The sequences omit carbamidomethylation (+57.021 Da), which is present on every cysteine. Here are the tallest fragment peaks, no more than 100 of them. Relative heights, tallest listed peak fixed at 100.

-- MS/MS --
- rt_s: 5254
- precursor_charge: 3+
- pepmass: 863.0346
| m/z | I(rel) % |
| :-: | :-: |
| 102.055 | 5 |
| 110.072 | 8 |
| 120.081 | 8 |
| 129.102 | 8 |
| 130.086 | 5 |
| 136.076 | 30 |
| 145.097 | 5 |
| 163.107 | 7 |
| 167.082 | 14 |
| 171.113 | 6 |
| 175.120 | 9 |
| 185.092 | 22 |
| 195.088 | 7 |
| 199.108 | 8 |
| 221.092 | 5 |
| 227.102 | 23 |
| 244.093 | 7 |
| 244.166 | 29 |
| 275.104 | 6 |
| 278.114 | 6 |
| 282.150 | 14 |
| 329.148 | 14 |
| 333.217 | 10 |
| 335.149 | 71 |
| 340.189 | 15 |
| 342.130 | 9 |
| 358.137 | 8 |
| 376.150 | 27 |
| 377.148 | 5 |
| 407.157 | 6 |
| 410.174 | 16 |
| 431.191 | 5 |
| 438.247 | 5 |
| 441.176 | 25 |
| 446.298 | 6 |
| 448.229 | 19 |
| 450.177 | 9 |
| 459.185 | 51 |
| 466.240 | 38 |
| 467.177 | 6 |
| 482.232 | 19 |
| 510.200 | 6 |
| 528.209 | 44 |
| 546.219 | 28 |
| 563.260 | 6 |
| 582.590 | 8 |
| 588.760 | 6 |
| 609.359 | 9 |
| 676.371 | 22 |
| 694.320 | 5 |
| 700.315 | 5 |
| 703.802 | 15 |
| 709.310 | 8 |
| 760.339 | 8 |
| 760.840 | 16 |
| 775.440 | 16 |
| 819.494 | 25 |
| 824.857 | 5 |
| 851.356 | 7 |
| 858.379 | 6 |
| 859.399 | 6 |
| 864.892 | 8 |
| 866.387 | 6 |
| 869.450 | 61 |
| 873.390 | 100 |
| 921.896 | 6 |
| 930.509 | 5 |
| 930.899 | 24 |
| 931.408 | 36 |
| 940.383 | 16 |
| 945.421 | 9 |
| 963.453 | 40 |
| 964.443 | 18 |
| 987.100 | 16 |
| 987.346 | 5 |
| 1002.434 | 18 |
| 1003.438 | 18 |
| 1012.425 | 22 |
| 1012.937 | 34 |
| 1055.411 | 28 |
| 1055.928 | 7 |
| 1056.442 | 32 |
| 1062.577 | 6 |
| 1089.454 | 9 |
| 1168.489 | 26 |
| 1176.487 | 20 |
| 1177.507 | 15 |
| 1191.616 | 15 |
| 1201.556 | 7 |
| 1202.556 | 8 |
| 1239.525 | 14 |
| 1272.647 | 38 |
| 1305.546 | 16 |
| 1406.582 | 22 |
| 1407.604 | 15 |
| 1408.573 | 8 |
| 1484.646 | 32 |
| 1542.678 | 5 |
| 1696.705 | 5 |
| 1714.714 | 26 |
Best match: [Gln->pyro-Glu]-QYTTSYDPELTESSGSASHIDCR
Conf.: 0.99
Mods: cyclisation to pyroglutamate on the N-terminus | Monoisotopic mass: 2586.0816 Da | Backbone bonds with an ion: 19 of 22
Marked peaks: 873.390 (y16(2+)); 335.149 (y2); 459.185 (b4-18); 931.408 (y17(2+)+i); 1012.937 (b19(2+)); 136.076 (imm. Y); 546.219 (b5-18); 376.150 (b3); 930.899 (y17(2+)); 1406.582 (y13); 1012.425 (y18(2+)); 1176.487 (y11); 1003.438 (y18-18(2+)); 1002.434 (y9); 1305.546 (y12); 703.802 (y13(2+)); 340.189 (internal PEL); 450.177 (y3); 1089.454 (y10); 945.421 (y8); 342.130 (internal DPE); 175.120 (y1); 760.339 (y14(2+)); 110.072 (imm. H); 358.137 (b3-18); 864.892 (y16-17(2+)); 563.260 (y4); 858.379 (y7); 588.760 (y11(2+)); 275.104 (b2); 921.896 (y17-18(2+)); 467.177 (internal TSYD); 700.315 (y5); 102.055 (imm. E); 824.857 (y15(2+))

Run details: Derived from Homo sapiens. Conditions of this sample: method: Q Exactive, LC-MS/MS. Acquired with HCD fragmentation.